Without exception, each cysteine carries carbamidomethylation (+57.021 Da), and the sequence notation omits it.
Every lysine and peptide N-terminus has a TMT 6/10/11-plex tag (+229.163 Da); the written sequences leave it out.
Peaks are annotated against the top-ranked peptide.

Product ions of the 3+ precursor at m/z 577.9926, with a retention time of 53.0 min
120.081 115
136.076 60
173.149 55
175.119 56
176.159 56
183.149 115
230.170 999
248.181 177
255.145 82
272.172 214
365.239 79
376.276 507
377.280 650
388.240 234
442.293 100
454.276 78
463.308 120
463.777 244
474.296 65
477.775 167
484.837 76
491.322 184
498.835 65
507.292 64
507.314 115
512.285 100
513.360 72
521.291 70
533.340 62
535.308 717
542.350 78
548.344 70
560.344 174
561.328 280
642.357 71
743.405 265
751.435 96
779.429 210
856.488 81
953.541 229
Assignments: 175.119 -> y1 +R, 272.172 -> y2 +P, 642.357 -> y5 +LQE, 743.405 -> y6 +T, 856.488 -> y7 +I, 953.541 -> y8 +P, 388.240 -> b2 +SA, 535.308 -> b3 +F, 779.429 -> b5 +PF, 255.145 -> y2-17, 507.314 -> a3, 751.435 -> a5, 120.081 -> immonium F, 230.170 -> whole tag
Sequence: SAFPFPITLQEPR [99%]
Modified residues: only the fixed ones
Elemental formula: C79[13C]4H127N18[15N]O21
Backbone bonds with an ion: 8 of 12
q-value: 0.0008
Protein match: Vinexin (Sorbs3, A6HTJ5)
Species: Rattus norvegicus

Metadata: Species: Rattus norvegicus. Enzyme: trypsin. Spectra were recorded on Orbitrap Fusion using HCD fragmentation.